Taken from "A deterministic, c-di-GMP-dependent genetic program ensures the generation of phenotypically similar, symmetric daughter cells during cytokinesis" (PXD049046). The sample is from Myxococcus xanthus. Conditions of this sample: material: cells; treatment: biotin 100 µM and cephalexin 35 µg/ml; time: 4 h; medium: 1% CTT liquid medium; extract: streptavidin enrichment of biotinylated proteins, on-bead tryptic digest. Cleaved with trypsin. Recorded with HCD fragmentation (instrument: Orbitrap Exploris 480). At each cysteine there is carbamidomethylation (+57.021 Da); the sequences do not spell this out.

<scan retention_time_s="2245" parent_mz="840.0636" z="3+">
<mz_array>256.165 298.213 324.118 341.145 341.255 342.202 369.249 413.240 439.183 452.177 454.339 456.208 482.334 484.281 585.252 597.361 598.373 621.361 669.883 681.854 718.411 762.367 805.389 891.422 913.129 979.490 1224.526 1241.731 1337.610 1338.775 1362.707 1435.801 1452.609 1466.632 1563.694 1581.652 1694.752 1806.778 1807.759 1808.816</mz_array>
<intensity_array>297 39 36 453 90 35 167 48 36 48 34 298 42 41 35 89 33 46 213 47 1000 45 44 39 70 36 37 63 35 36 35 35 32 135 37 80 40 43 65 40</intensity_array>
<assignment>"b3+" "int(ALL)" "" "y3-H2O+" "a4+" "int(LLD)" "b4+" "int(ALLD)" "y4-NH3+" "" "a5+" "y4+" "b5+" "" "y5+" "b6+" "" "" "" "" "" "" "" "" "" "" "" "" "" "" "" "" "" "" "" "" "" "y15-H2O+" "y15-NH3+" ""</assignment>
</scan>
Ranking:
  LAALLDPDSFEEFDKELEPQDP, fairly confident
Modified residues: none
Mass error: -4.3 ppm
Intensity explained: 43%
Bonds covered: 6 of 21
Measured neutral mass: 2517.169 Da